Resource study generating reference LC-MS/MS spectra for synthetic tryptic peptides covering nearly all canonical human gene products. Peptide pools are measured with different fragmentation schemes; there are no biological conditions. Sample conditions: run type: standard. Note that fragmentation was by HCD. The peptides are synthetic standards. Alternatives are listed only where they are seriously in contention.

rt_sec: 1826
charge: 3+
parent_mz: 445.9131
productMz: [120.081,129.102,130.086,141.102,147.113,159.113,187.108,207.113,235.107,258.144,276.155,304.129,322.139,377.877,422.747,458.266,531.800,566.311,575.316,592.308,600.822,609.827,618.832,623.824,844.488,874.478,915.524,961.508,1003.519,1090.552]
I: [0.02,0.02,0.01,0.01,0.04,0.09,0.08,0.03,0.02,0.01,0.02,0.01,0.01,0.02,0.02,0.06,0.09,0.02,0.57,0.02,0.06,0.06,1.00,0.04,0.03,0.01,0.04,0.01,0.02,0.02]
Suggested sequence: VSSFAGIREIEK
Assignment confidence: secure, 99%
Modifications: none
Chemical formula: C59H98N16O19
Theoretical neutral mass: 1334.7194 Da
Matched intensity: 91%
Bond coverage: 7 of 11
Order not fixed by the main ion series: G6-I10
Ion assignments:
120.081  immonium F
129.102  y1-H2O
130.086  y1-NH3
147.113  y1
159.113  a2
187.108  b2
207.113  int(SF-CO)
235.107  int(SF)
258.144  y2-H2O
276.155  y2
304.129  int(SSF-H2O)
322.139  int(SSF)
422.747  y7^2
458.266  y8^2
531.800  y9^2
566.311  y10-H2O^2
575.316  y10^2
609.827  y11-H2O^2
618.832  y11^2
844.488  y7
915.524  y8